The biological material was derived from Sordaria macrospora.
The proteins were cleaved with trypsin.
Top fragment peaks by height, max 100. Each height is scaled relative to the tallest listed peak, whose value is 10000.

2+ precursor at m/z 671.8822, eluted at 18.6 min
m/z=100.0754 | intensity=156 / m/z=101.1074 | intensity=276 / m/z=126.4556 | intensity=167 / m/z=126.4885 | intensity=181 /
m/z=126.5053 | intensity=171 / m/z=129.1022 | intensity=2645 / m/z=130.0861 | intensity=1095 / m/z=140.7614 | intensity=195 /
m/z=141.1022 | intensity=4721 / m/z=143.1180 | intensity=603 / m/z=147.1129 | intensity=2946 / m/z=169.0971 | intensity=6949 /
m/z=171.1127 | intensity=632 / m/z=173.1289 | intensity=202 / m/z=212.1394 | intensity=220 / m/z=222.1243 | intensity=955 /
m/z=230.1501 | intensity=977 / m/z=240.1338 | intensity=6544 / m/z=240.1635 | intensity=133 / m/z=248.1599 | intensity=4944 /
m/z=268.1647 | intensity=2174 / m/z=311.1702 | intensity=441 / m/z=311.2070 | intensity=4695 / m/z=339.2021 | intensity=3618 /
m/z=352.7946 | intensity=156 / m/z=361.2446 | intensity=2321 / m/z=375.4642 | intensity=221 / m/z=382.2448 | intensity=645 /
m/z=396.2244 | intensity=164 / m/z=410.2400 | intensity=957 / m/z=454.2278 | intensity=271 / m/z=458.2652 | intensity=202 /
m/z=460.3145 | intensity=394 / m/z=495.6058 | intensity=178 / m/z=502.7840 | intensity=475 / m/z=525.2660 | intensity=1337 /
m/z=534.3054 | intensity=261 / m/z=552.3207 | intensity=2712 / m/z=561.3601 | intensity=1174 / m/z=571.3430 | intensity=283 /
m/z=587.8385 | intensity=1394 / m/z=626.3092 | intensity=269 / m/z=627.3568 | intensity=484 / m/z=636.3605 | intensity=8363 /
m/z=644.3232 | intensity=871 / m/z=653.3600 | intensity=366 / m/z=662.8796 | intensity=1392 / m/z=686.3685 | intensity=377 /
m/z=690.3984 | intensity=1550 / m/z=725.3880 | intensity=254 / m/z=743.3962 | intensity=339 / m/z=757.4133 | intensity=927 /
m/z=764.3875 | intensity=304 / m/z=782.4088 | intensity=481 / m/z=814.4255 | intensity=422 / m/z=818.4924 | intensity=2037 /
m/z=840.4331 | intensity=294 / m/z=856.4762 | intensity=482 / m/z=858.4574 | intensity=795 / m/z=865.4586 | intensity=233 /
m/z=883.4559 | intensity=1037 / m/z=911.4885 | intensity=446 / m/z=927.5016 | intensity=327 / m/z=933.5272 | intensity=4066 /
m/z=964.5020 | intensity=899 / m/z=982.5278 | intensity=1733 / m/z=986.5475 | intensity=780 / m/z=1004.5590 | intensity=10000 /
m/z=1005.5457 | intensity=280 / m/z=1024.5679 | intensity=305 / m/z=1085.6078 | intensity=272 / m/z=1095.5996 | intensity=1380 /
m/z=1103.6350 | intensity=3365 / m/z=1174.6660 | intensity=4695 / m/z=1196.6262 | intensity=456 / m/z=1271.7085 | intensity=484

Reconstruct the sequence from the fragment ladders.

For the precursor at m/z 671.8822 in charge state 2+, the neutral mass is 1341.750 Da.

y ladder from the C-terminus, baseline water + proton = 19.018:
y1 147.1129: +128.0951 = K
y2 248.1599: +101.0470 = T
y3 361.2446: +113.0847 = L/I
y4 460.3145: +99.0699 = V
y5 561.3601: +101.0456 = T
y6 690.3984: +129.0383 = E
y7 818.4924: +128.0940 = K
y8 933.5272: +115.0348 = D
y9 1004.5590: +71.0318 = A
y10 1103.6350: +99.0760 = V
y11 1174.6660: +71.0310 = A
y12 1271.7085: +97.0425 = P
What is left from the last y ion to MH+: 71.05 = A

Reading from the N-terminal end, the b series starts at a proton (1.007):
b2 169.0971: +168.0898 = a gap consistent with A + P
b3 240.1338: +71.0367 = A
b4 339.2021: +99.0683 = V
b5 410.2400: +71.0379 = A
b6 525.2660: +115.0260 = D
b7 653.3600: +128.0940 = K
b8 782.4088: +129.0488 = E
b9 883.4559: +101.0471 = T
b10 982.5278: +99.0719 = V
b11 1095.5996: +113.0718 = L/I
Last b ion to whole peptide (MH+, less water): 229.15 = a gap consistent with K + T

The matching peptide is APAVADKETVLTK; 1341.750 Da is its calculated mass. The mass differences alone cannot distinguish L from I.

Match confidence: high, 99%
Identified fragments:
- 101.1074: Imm-K
- 129.1022: y1-H2O
- 130.0861: y1-NH3
- 141.1022: a2
- 143.1180: internal-AV-CO
- 147.1129: y1
- 169.0971: b2
- 171.1127: internal-AV
- 212.1394: a3
- 222.1243: b3-H2O
- 230.1501: y2-H2O
- 240.1338: b3
- 248.1599: y2
- 268.1647: internal-PAV
- 311.2070: a4
- 339.2021: b4
- 361.2446: y3
- 382.2448: a5
- 410.2400: b5
- 454.2278: internal-PAVAD
- 458.2652: y8-H2O(2+)
- 460.3145: y4
- 502.7840: y9(2+)
- 525.2660: b6
- 552.3207: y10(2+)
- 561.3601: y5
- 587.8385: y11(2+)
- 627.3568: y12-H2O(2+)
- 636.3605: y12(2+)
- 653.3600: b7
- 662.8796: parent-H2O(2+)
- 690.3984: y6
- 764.3875: b8-H2O
- 782.4088: b8
- 818.4924: y7
- 883.4559: b9
- 933.5272: y8
- 964.5020: b10-H2O
- 982.5278: b10
- 986.5475: y9-H2O
- 1004.5590: y9
- 1085.6078: y10-H2O
- 1095.5996: b11
- 1103.6350: y10
- 1174.6660: y11
- 1271.7085: y12